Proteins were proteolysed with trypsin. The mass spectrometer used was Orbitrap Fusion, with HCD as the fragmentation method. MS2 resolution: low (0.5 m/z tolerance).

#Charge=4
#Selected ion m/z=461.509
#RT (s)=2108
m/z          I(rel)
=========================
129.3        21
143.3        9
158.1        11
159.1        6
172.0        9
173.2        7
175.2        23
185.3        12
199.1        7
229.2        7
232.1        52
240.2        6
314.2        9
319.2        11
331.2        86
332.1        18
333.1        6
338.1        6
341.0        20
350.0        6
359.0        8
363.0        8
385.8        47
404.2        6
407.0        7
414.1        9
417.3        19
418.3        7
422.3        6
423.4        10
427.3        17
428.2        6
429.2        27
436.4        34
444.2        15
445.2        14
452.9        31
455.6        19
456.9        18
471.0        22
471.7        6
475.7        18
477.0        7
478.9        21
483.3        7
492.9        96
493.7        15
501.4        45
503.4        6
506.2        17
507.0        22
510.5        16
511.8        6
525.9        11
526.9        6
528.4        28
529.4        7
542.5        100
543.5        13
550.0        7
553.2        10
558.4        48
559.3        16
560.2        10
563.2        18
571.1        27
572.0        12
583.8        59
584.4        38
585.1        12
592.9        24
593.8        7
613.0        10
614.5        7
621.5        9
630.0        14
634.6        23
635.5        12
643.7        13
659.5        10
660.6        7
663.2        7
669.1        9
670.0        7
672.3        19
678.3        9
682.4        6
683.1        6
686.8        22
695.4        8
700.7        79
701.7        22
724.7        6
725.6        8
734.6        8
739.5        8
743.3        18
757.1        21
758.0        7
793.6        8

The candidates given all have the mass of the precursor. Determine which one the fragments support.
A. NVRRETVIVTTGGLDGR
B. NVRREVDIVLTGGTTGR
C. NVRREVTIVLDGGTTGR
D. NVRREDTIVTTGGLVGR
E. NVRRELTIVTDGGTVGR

Selected: D, NVRREDTIVTTGGLVGR.

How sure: 99%
Annotated peaks: {"175.2": "y1", "232.1": "y2", "331.2": "y3", "501.4": "y5", "558.4": "y6", "385.8": "b6²⁺", "436.4": "b7²⁺", "492.9": "b8²⁺", "542.5": "b9²⁺", "592.9": "b10²⁺", "643.7": "b11²⁺", "700.7": "b13²⁺", "757.1": "b14²⁺", "158.1": "y1-NH3", "483.3": "y5-H2O", "659.5": "y7 or y13²⁺", "559.3": "y6 13C"}